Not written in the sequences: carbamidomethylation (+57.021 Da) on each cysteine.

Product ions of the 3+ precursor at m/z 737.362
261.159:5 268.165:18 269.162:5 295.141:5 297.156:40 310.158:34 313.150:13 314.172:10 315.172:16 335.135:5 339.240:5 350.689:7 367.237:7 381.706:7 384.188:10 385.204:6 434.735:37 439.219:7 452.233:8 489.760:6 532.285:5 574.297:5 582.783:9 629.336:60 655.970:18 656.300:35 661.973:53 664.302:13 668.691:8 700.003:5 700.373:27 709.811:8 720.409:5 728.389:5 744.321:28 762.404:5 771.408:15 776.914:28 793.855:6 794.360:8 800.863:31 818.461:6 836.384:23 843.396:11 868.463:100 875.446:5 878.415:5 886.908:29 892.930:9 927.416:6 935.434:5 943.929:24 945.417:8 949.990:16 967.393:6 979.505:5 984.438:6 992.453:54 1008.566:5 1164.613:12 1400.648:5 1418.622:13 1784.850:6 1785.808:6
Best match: LLPNTALCYTADDAVRTCR
Confidence in the match: 99%
Modifications: only the fixed ones | Calculated mass: 2209.0620 Da | Bonds covered: 10 of 18 | From protein: Thiazole synthase (thiG, Q1D7A6) | Species: Myxococcus xanthus
Assigned peaks: 992.45 = y8 | 661.97 = y17^3 | 800.86 = y13^2 | 886.91 = y15^2 | 744.32 = y12^2 | 943.93 = y16^2 | 836.38 = y14^2 | 664.30 = y11^2 | 313.15 = int PNT | 384.19 = int PNTA | 381.71 = y6^2 | 439.22 = y7^2 | 762.40 = y6 | 295.14 = int PNT-18

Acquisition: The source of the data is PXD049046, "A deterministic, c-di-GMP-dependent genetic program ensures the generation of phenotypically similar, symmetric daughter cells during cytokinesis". This one is from Myxococcus xanthus. Proteolysis was carried out with trypsin. Recorded with HCD fragmentation (instrument: Orbitrap Exploris 480).